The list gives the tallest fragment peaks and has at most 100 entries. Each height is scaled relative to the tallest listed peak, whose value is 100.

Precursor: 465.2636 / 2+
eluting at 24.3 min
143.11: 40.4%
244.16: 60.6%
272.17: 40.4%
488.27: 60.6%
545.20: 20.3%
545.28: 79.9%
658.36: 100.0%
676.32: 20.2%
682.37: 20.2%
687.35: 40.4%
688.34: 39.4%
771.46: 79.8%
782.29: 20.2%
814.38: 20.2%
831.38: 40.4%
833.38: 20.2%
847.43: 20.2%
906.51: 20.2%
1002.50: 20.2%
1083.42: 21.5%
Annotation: 272.17 [b3+ +LGT]; 545.28 [b5+ +IC(cam)]; 658.36 [b6+ +L]; 244.16 [a3+]
Suggested sequence: LGTIC(cam)LPR
How sure: 85%
Alternatives: SAILEATPK (10%)
Modifications: carbamidomethylation on C5 | Calculated monoisotopic mass: 928.5164 Da | Precursor error: -4.1 ppm | Bonds covered: 3 of 7 | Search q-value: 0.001

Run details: Cleavage enzyme: trypsin.